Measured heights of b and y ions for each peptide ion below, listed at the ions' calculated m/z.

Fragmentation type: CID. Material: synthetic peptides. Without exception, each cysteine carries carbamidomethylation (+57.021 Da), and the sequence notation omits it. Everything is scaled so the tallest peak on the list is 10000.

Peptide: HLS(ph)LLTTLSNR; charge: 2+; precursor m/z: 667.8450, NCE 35
251.150	10000 [b2]
289.162	500 [y2]
295.666	300 [y5 2+]
322.662	700 [b5 2+]
346.190	600 [y6 2+]
373.186	500 [b6 2+]
376.194	3899 [y3]
402.732	400 [y7 2+]
418.149	800 [b3]
423.710	600 [b7 2+]
459.274	400 [y8 2+]
480.252	600 [b8 2+]
489.278	2900 [y4]
523.768	900 [b9 2+]
531.233	1300 [b4]
542.774	400 [y9 2+]
580.789	500 [b10 2+]
590.326	5601 [y5]
599.316	600 [y10 2+]
644.317	6499 [b5]
691.373	8999 [y6]
745.364	500 [b6]
804.457	6699 [y7]
846.412	300 [b7]
917.541	6499 [y8]
959.496	800 [b8]
1046.528	200 [b9]
1084.540	6699 [y9]
1160.571	300 [b10]
1197.624	500 [y10]

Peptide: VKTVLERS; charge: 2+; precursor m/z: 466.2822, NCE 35
228.171	2766 [b2]
262.151	319 [y2]
329.218	638 [b3]
352.701	106 [y6 2+]
391.194	532 [y3]
413.761	1809 [b7 2+]
416.748	2128 [y7 2+]
428.287	425 [b4]
504.278	1277 [y4]
541.371	319 [b5]
603.346	1809 [y5]
670.413	213 [b6]
704.394	10000 [y6]

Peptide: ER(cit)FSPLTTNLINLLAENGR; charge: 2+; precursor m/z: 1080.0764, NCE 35
346.183	2600 [y3]
434.203	1700 [b3]
475.226	2900 [y4]
546.263	10000 [y5]
613.846	500 [y11 2+]
659.347	9502 [y6]
664.370	400 [y12 2+]
714.894	900 [y13 2+]
771.436	2900 [y14 2+]
772.431	2000 [y7]
819.962	4399 [y15 2+]
832.420	1500 [b7]
863.478	2100 [y16 2+]
886.474	8501 [y8]
933.468	1899 [b8]
937.013	4500 [y17 2+]
993.021	1100 [b18 2+]
999.558	6099 [y9]
1047.510	5000 [b9]
1112.642	1500 [y10]
1226.685	1100 [y11]
1273.679	2300 [b11]
1327.733	4800 [y12]
1387.722	3101 [b12]
1428.781	5698 [y13]
1500.806	3999 [b13]
1613.890	4099 [b14]
1638.917	7900 [y15]
1684.927	1500 [b15]
1813.969	1400 [b16]
1873.018	600 [y17]
1928.012	800 [b17]

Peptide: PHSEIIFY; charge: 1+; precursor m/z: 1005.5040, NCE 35
322.151	200 [b3]
442.234	3101 [y3]
451.194	1100 [b4]
564.278	5098 [b5]
677.362	7402 [b6]
771.392	100 [y6]
824.430	10000 [b7]
908.451	300 [y7]

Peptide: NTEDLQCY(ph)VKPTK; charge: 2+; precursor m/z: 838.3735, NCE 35
248.160	500 [y2]
345.213	10000 [y3]
408.207	300 [y6 2+]
460.167	2200 [b4]
473.308	4199 [y4]
572.377	2000 [y5]
573.251	2100 [b5]
608.793	3000 [y9 2+]
666.271	4800 [b10 2+]
701.310	2200 [b6]
714.797	600 [b11 2+]
730.828	4299 [y11 2+]
765.321	400 [b12 2+]
781.352	5400 [y12 2+]
815.406	5000 [y6]
861.341	800 [b7]
975.437	9902 [y7]
1103.495	800 [y8]
1104.370	1801 [b8]
1203.439	5298 [b9]
1216.580	6401 [y9]
1331.607	7700 [y10]
1428.587	200 [b11]
1460.649	400 [y11]
1529.634	800 [b12]

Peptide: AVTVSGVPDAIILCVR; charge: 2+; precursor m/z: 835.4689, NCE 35
434.218	400 [y3]
515.282	300 [b6]
547.302	500 [y4]
578.331	300 [y10 2+]
614.351	1300 [b7]
660.386	600 [y5]
699.892	200 [y13 2+]
750.416	300 [y14 2+]
773.470	200 [y6]
826.430	500 [b9]
1010.552	300 [b11]
1056.587	10000 [y9]
1123.636	300 [b12]
1155.655	400 [y10]
1212.677	900 [y11]
1236.720	100 [b13]
1299.709	800 [y12]

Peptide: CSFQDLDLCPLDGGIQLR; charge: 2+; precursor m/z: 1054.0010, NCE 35
395.138	200 [b3]
416.262	500 [y3]
523.197	200 [b4]
529.346	200 [y4]
586.367	300 [y5]
621.337	400 [y11 2+]
638.224	500 [b5]
643.389	2600 [y6]
735.393	100 [y13 2+]
751.308	700 [b6]
758.416	1500 [y7]
792.906	200 [y14 2+]
856.935	200 [y15 2+]
866.335	1300 [b7]
871.500	400 [y8]
930.470	600 [y16 2+]
968.552	10000 [y9]
973.986	300 [y17 2+]
979.419	2300 [b8]
1128.583	5498 [y10]
1139.450	3000 [b9]
1241.667	2100 [y11]
1349.586	500 [b11]
1356.694	2500 [y12]
1464.613	1000 [b12]
1469.778	900 [y13]
1521.635	200 [b13]
1584.805	900 [y14]
1691.740	500 [b15]
1712.864	100 [y15]
1819.799	300 [b16]
1932.883	300 [b17]

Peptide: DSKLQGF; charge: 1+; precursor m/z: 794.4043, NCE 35
331.161	800 [b3]
351.166	400 [y3]
444.245	4099 [b4]
464.250	900 [y4]
572.304	5200 [b5]
592.345	2200 [y5]
629.325	3101 [b6]
679.377	10000 [y6]

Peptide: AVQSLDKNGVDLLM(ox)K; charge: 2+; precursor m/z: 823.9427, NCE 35
294.148	1666 [y2]
386.203	833 [b4]
407.232	833 [y3]
520.316	5835 [y4]
564.288	1666 [b11 2+]
614.314	1666 [b6]
620.830	2500 [b12 2+]
635.343	2500 [y5]
674.861	1666 [y12 2+]
734.412	1666 [y6]
738.890	2500 [y13 2+]
742.409	1666 [b7]
856.452	1666 [b8]
905.476	3333 [y8]
1012.542	1666 [b10]
1033.571	5835 [y9]
1127.569	10000 [b11]
1148.598	5000 [y10]
1240.653	1666 [b12]
1261.682	833 [y11]
1348.714	1666 [y12]
1353.737	2500 [b13]

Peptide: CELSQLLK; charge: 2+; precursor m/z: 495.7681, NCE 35
147.113	450 [y1]
260.197	1011 [y2]
290.081	3596 [b2]
351.231	225 [y6 2+]
373.281	899 [y3]
403.165	2360 [b3]
501.340	225 [y4]
588.372	5508 [y5]
618.255	225 [b5]
701.456	10000 [y6]
731.339	674 [b6]
830.498	450 [y7]
844.423	1124 [b7]

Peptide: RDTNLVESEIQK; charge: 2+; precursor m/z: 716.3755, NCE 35
272.135	700 [b2]
275.171	900 [y2]
350.193	300 [b6 2+]
388.255	2700 [y3]
414.714	700 [b7 2+]
416.724	100 [y7 2+]
458.230	200 [b8 2+]
473.266	200 [y8 2+]
487.226	600 [b4]
517.298	500 [y4]
522.751	600 [b9 2+]
530.288	200 [y9 2+]
579.293	200 [b10 2+]
600.310	2300 [b5]
604.330	4700 [y5]
643.323	200 [b11 2+]
699.378	7002 [b6]
733.373	2200 [y6]
828.421	6699 [b7]
832.441	1000 [y7]
915.453	1400 [b8]
945.525	300 [y8]
1044.496	10000 [b9]
1059.568	400 [y9]
1157.580	6899 [b10]
1160.616	800 [y10]
1275.643	400 [y11]
1285.638	4199 [b11]

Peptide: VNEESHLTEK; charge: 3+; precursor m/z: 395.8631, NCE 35
147.113	200 [y1]
214.119	1100 [b2]
314.177	100 [y5 2+]
343.161	300 [b3]
348.651	200 [b6 2+]
357.693	1801 [y6 2+]
377.203	4600 [y3]
422.214	700 [y7 2+]
472.204	200 [b4]
486.735	4099 [y8 2+]
490.287	300 [y4]
520.238	300 [b9 2+]
543.757	10000 [y9 2+]
714.378	100 [y6]

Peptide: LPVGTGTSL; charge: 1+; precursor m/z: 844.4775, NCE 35
310.213	700 [b3]
320.182	200 [y3]
367.234	900 [b4]
377.203	300 [y4]
468.282	2200 [b5]
478.251	1200 [y5]
525.303	2300 [b6]
535.272	6001 [y6]
626.351	2900 [b7]
634.341	2600 [y7]
713.383	4500 [b8]
731.393	10000 [y8]